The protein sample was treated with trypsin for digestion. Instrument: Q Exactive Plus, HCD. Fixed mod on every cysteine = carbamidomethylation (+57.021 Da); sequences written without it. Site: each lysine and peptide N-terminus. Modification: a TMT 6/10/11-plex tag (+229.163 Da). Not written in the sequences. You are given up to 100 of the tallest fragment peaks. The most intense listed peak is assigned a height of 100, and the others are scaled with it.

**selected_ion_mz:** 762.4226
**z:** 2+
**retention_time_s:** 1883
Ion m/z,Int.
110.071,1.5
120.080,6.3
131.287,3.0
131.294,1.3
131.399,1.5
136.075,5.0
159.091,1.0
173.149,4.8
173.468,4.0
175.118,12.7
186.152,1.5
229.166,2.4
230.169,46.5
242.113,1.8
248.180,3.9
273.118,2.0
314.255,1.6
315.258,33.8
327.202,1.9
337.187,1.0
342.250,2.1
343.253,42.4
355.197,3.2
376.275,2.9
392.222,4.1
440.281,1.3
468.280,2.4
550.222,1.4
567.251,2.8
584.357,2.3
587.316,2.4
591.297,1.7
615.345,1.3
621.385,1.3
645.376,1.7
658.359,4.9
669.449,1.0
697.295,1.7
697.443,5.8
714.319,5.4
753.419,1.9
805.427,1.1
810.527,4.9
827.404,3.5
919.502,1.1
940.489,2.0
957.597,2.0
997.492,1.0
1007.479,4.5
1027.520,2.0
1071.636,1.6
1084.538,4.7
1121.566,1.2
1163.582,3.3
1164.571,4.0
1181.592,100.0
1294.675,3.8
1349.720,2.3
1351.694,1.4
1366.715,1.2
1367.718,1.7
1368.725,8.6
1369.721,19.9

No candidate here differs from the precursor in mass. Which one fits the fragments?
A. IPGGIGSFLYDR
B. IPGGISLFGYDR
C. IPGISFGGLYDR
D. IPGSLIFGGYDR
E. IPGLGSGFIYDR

Pick D, IPGSLIFGGYDR.

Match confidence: confident
What each peak is: immonium F 120.08, immonium Y 136.08, y1 175.12, cleaved tag 230.17, internal-PGS 242.11, y2-NH3 273.12, a1 315.26, b1 343.25, internal-PGSL 355.20, internal-PGSLI 468.28, y5-NH3 550.22, y5 567.25, b4 584.36, y11^2 591.30, internal-PGSLIF 615.35, a5 669.45, y6-NH3 697.30, b5 697.44, y6 714.32, precursor-H2O^2 753.42, b6 810.53, y7 827.40, y8 940.49, b7 957.60, y9 1027.52, b9 1071.64, y10 1084.54, y11-H2O 1163.58, y11-NH3 1164.57, y11 1181.59, b11 1349.72